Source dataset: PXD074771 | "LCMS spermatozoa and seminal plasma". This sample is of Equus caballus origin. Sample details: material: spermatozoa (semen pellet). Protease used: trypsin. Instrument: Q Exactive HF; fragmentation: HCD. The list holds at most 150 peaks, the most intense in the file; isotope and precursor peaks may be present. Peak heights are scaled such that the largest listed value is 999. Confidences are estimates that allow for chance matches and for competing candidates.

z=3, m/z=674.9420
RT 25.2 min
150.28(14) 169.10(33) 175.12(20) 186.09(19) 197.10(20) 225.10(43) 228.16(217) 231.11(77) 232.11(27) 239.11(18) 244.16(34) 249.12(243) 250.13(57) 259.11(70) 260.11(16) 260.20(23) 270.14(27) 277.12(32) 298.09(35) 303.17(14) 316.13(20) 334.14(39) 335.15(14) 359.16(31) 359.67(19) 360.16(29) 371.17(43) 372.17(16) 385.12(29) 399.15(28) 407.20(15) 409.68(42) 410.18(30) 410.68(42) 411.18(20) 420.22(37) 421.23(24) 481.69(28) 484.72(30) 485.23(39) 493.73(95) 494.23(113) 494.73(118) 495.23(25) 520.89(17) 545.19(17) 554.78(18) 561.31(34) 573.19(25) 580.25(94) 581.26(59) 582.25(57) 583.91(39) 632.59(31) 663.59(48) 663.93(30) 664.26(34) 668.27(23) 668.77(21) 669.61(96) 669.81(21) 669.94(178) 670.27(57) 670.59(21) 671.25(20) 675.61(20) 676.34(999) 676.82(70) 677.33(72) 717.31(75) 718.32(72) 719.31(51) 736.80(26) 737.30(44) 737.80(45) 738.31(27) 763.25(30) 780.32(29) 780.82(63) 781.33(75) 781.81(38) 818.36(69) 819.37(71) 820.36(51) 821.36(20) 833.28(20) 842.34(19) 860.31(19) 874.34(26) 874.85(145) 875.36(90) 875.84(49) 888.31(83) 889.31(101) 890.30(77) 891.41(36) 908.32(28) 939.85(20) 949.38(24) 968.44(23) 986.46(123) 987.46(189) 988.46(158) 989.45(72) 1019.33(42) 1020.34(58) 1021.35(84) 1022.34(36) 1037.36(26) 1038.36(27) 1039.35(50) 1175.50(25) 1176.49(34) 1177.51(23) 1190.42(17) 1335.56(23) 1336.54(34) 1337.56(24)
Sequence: EFGMSHC[+57.0215]GMPATHC[+57.0215]C[+57.0215]LK (confidence 0.99)
Monoisotopic mass: 2021.8039 Da | Precursor error: +0.2 ppm | Bonds covered: 8 of 16 | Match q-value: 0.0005
Fragment matches: 249.12 a2, 986.46 y8, 494.73 y8++ 2nd isotope, 494.23 y8++ isotope, 493.73 y8++, 580.25 y4, 888.31 b8-H2O, 717.31 y5, 819.37 y6 isotope, 259.11 b2-H2O, 818.36 y6, 581.26 y4 isotope, 250.13 a2 isotope, 409.68 y6++, 1019.33 b9-H2O, 334.14 b3, 420.22 y3, 277.12 b2, 359.16 y5++, 484.72 y8-H2O++, 410.18 y6++ isotope, 270.14 internal PAT, 1037.36 b9, 495.23 y8++ 3rd isotope, 260.20 y2, 968.44 y8-H2O, 316.13 b3-H2O, 671.25 b6-H2O, 359.67 y5++ isotope, 407.20 internal PATH